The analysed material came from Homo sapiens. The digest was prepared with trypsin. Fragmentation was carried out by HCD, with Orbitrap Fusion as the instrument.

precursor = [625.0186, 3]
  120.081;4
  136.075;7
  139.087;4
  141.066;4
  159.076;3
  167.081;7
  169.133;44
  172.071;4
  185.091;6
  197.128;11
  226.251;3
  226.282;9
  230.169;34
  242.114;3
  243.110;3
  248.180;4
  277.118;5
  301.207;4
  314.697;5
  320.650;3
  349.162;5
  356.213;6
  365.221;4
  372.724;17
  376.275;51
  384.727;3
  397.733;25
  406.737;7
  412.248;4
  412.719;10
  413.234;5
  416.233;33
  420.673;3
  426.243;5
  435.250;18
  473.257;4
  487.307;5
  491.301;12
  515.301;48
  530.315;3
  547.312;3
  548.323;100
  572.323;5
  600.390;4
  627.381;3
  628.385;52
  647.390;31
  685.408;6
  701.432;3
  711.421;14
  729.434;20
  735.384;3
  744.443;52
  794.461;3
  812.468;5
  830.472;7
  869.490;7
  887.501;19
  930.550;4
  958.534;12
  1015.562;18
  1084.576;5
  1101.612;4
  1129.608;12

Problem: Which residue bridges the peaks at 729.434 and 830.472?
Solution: Between the peaks lies a gap of 101.038, matching threonine (T), for which the residue mass is 101.048.

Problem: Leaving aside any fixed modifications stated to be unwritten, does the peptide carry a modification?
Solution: Yes, this peptide has a TMT 6/10/11-plex tag on the N-terminus and a TMT 6/10/11-plex tag on K15.

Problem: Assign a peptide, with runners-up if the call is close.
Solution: [+229.1629]-ADVLTTGAGNPVGDK[+229.1629]
Estimated confidence: 99%

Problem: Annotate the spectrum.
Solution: int TG-H2O (141.066), int TG (159.076), int PV-CO (169.133), int GN (172.071), int PV (197.128), cleaved tag (230.169), int AGN (243.110), b1 (301.207), y5++ (372.724), y1 (376.275), b2 (416.233), a3 (487.307), y2 (491.301), b3 (515.301), y3-H2O (530.315), y3 (548.323), a4 (600.390), b4 (628.385), y4 (647.390), a5 (701.432), b5-H2O (711.421), b5 (729.434), y5 (744.443), b6-H2O (812.468), b6 (830.472), b7-H2O (869.490), b7 (887.501), b8 (958.534), b9 (1015.562), a10 (1101.612), b10 (1129.608)

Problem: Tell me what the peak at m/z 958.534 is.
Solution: m/z 958.534: b8, the first 8 residues (ADVLTTGA), charge 1+.

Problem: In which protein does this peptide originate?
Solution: Catalase (CAT, P04040), residues 24 to 38.

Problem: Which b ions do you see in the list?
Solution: b1, b2, b3, b4, b5, b6, b7, b8, b9 and b10.

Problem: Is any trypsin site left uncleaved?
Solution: Missed sites: 0.